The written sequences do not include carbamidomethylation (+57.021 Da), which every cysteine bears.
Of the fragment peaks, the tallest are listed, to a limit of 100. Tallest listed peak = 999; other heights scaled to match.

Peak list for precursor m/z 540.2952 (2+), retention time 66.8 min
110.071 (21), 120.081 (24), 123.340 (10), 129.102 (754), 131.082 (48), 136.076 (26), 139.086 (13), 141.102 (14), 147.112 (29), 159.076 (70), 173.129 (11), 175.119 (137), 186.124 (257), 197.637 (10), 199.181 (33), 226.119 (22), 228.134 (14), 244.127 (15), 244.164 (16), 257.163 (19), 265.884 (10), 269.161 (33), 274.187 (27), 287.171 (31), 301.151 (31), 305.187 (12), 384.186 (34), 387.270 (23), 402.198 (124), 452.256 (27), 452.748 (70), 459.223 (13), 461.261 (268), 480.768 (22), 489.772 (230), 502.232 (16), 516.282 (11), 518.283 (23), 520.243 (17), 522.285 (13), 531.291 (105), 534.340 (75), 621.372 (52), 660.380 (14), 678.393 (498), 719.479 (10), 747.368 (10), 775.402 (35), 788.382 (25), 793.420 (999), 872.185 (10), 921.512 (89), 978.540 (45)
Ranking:
- TGKDGSFLVR, confident
Mods: none | Calculated mass: 1078.5771 Da | Explained intensity: 75% | Measured neutral mass: 1078.576 Da | Order taken from the database: none
Ion assignments: 175.119 (y1); 274.187 (y2); 387.270 (y3); 534.340 (y4); 621.372 (y5); 678.393 (y6); 793.420 (y7); 921.512 (y8); 461.261 (y8++); 978.540 (y9); 489.772 (y9++); 159.076 (b2); 287.171 (b3); 402.198 (b4); 459.223 (b5); 257.163 (y2-NH3); 660.380 (y6-H2O); 775.402 (y7-H2O); 452.256 (y8-H2O++); 452.748 (y8-NH3++); 480.768 (y9-H2O++); 269.161 (b3-H2O); 384.186 (b4-H2O); 131.082 (a2); 531.291 (parent-H2O++); 186.124 (GK internal); 244.127 (KD internal); 301.151 (GKD internal); 120.081 (immonium F)

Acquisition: The biological source of the sample is Homo sapiens. Proteins were cut into peptides with trypsin. Fragmentation = HCD.